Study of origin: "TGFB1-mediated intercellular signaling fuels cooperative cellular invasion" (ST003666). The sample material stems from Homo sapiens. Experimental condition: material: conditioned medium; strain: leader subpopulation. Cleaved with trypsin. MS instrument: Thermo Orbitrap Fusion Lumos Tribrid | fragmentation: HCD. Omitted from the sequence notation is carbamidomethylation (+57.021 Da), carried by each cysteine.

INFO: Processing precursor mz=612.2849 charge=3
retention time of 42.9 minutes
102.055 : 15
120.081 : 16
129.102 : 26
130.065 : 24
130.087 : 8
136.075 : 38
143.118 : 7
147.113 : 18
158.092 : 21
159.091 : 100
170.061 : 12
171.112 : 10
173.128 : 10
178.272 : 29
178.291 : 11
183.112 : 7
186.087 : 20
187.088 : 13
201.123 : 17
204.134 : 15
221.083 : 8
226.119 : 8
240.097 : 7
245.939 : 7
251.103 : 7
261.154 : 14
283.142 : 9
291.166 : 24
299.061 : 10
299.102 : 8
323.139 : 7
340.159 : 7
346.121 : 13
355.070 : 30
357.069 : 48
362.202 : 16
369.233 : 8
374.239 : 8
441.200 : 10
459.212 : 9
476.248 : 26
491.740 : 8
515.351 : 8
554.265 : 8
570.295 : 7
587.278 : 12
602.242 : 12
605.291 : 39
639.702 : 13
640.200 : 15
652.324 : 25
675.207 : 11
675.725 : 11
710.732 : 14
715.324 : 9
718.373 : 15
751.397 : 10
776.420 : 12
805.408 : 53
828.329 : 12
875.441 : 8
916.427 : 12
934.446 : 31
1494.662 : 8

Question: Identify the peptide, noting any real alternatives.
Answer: {"NAATEDLWESLENASGK": "high, 99%"}

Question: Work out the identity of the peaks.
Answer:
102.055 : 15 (E immonium)
120.081 : 16 (none)
129.102 : 26 (y(1)-H2O)
130.065 : 24 (none)
130.087 : 8 (y(1)-NH3)
136.075 : 38 (none)
143.118 : 7 (none)
147.113 : 18 (y(1))
158.092 : 21 (a(2))
159.091 : 100 (W immonium)
170.061 : 12 (none)
171.112 : 10 (none)
173.128 : 10 (internal-SL-CO)
178.272 : 29 (none)
178.291 : 11 (none)
183.112 : 7 (internal-SL-H2O)
186.087 : 20 (b(2))
187.088 : 13 (none)
201.123 : 17 (internal-SL)
204.134 : 15 (y(2))
221.083 : 8 (none)
226.119 : 8 (none)
240.097 : 7 (b(3)-NH3)
245.939 : 7 (none)
251.103 : 7 (none)
261.154 : 14 (none)
283.142 : 9 (none)
291.166 : 24 (y(3))
299.061 : 10 (none)
299.102 : 8 (none)
323.139 : 7 (none)
340.159 : 7 (b(4)-H2O)
346.121 : 13 (none)
355.070 : 30 (none)
357.069 : 48 (none)
362.202 : 16 (y(4))
369.233 : 8 (none)
374.239 : 8 (none)
441.200 : 10 (none)
459.212 : 9 (internal-TEDL)
476.248 : 26 (y(5))
491.740 : 8 (none)
515.351 : 8 (none)
554.265 : 8 (none)
570.295 : 7 (none)
587.278 : 12 (y(6)-H2O)
602.242 : 12 (b(6))
605.291 : 39 (y(6))
639.702 : 13 (none)
640.200 : 15 (none)
652.324 : 25 (none)
675.207 : 11 (none)
675.725 : 11 (none)
710.732 : 14 (none)
715.324 : 9 (b(7))
718.373 : 15 (y(7))
751.397 : 10 (none)
776.420 : 12 (none)
805.408 : 53 (y(8))
828.329 : 12 (none)
875.441 : 8 (none)
916.427 : 12 (none)
934.446 : 31 (y(9))
1494.662 : 8 (none)

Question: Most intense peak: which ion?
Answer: m/z 159.091: W immonium, the immonium ion of tryptophan.

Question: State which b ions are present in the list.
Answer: b2, b6 and b7.

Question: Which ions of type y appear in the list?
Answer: y1, y2, y3, y4, y5, y6, y7, y8 and y9.